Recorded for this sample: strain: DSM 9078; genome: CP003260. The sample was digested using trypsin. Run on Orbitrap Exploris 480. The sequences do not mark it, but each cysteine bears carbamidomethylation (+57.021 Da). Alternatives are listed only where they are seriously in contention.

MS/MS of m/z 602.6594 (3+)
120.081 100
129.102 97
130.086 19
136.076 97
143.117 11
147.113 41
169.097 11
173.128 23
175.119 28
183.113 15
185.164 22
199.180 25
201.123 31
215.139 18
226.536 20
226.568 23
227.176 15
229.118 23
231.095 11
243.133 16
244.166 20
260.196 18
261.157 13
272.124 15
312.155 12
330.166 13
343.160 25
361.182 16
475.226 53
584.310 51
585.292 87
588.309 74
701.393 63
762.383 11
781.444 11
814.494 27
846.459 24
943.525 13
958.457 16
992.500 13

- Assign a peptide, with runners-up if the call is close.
  - LDTVIGYTEILLNGER (prob. 99%)

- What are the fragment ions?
  136.076 imm Y; 175.119 y1+; 201.123 a2+; 229.118 b2+; 312.155 b3-H2O+; 330.166 b3+; 361.182 y3+; 475.226 y4+; 588.309 y5+; 701.393 y6+; 943.525 y8+; 992.500 b9+